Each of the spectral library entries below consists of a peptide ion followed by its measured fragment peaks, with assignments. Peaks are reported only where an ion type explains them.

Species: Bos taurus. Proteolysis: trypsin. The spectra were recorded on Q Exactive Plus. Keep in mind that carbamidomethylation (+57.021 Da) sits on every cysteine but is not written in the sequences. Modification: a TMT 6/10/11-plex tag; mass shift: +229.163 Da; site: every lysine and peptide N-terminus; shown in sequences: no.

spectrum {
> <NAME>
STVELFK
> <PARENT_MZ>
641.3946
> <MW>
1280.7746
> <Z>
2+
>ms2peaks
102.055 (37) imm(E)
120.081 (187) imm(F)
230.170 (999) tag ion
289.207 (49) a1
317.200 (89) b1
376.275 (329) y1
390.252 (38) a2
418.250 (104) b2
517.317 (73) b3
523.343 (109) y2
618.368 (39) a4
632.379 (53) precursor-H2O 2+
636.429 (96) y3
646.359 (245) b4
759.443 (104) b5
765.469 (49) y4
864.540 (46) y5
906.517 (57) b6
965.575 (48) y6
}
Confidence: 0.99